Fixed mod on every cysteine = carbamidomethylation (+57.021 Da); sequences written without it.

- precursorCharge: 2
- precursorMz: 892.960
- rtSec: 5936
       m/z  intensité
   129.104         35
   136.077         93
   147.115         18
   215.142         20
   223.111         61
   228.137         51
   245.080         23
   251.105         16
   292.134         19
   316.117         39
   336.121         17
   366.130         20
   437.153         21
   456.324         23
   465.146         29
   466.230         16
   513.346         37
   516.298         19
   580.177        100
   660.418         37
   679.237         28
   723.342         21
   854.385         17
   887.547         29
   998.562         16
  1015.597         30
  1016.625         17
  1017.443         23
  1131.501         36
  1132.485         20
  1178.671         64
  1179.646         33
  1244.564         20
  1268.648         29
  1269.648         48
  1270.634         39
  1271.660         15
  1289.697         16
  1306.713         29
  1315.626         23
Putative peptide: EDAYQYQNIFGPLVK, 99%
Modified residues: none
Formula: C83H121N19O25
Calculated mass: 1783.8781 Da
Explained intensity: 36%
Cleavages seen: 9 of 14
Neutral mass: 1783.905 Da
Peptide ends: one end was not made by the enzyme
Ions assigned: 147.115 y1, 456.324 y4, 513.346 y5, 660.418 y6, 887.547 y8, 1015.597 y9, 1178.671 y10, 245.080 b2, 316.117 b3, 129.104 y1-H2O, 1289.697 y11-NH3, 136.077 imm. Y

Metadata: The sample derives from Homo sapiens. Recorded for this sample: strain: HK-2; material: cells. Proteins were cut into peptides with trypsin. Tandem mass spectra were obtained on Q Exactive by means of HCD fragmentation.